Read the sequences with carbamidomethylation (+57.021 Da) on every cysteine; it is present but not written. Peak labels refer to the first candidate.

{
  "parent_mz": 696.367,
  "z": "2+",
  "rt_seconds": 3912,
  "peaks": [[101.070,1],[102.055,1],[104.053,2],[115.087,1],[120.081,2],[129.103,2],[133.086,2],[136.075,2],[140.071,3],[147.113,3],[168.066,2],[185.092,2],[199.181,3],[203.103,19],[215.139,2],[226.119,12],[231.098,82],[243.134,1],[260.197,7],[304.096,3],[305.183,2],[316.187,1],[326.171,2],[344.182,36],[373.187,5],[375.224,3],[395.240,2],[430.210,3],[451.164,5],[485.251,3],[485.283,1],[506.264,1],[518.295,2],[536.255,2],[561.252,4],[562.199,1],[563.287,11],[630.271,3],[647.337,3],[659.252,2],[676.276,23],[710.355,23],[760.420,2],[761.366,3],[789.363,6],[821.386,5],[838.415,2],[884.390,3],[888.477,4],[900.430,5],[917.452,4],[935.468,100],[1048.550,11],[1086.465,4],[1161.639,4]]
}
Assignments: 101.07 [immonium Q] | 102.06 [immonium E] | 104.05 [immonium M] | 120.08 [immonium F] | 129.10 [y1-H2O] | 147.11 [y1] | 203.10 [a2] | 215.14 [int(EL-CO)] | 226.12 [int(PQ)] | 231.10 [b2] | 243.13 [int(EL)] | 260.20 [y2] | 304.10 [int(GMD)] | 316.19 [a3] | 326.17 [b3-H2O] | 344.18 [b3] | 373.19 [int(PQF)] | 375.22 [y3] | 430.21 [int(PQFG)] | 451.16 [int(FGMD)] | 506.26 [y4] | 561.25 [int(PQFGM)] | 563.29 [y5] | 676.28 [int(PQFGMD)] | 710.36 [y6] | 821.39 [y7-NH3] | 838.42 [y7] | 917.45 [y8-H2O] | 935.47 [y8] | 1048.55 [y9] | 1161.64 [y10]
Sequence: TELLPQFGMDLK
Conf.: 99%
Alternatives: none found
Modified residues: none; Calculated monoisotopic mass: 1390.7166 Da; Matched intensity: 86%; Cleavages seen: 10 of 11; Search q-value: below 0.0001; Measured neutral mass: 1390.719 Da

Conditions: The sample: organism: Treponema phagedenis; material: cell pellet. The peptides come from proteins digested with trypsin. Instrument | Q Exactive.